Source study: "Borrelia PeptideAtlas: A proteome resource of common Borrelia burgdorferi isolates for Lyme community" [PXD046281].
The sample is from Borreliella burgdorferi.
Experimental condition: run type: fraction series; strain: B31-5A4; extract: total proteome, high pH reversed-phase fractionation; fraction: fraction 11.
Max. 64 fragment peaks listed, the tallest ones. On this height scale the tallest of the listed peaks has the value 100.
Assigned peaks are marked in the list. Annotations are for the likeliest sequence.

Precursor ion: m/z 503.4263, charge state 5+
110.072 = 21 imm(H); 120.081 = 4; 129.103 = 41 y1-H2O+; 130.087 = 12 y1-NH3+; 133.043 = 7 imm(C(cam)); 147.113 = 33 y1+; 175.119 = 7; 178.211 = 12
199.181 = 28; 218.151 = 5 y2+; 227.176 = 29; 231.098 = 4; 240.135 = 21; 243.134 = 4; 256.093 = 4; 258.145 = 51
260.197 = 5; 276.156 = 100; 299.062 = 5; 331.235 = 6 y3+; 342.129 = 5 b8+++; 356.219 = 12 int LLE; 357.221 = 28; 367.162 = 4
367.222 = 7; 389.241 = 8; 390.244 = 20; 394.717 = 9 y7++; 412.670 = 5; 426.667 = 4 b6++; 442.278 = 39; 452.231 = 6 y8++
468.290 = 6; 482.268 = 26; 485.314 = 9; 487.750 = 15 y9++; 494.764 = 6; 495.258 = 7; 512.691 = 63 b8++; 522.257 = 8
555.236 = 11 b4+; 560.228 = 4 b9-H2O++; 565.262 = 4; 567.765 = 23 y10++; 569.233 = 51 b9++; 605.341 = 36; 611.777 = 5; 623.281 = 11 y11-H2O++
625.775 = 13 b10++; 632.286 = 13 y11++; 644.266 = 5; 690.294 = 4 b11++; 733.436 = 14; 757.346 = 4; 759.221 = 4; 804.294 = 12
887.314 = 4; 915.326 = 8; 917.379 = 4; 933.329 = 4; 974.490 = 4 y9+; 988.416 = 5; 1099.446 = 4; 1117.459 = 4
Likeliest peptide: HKEC[Carbamidomethyl]C[Carbamidomethyl]HGDLLEC[Carbamidomethyl]ADDRADLAK
Estimated probability: 99%
Bond coverage: 12 of 20
Precursor neutral mass: 2512.095 Da
Residues the ladder does not order: H1-C4, C5-H6, G7-D8, D15-D18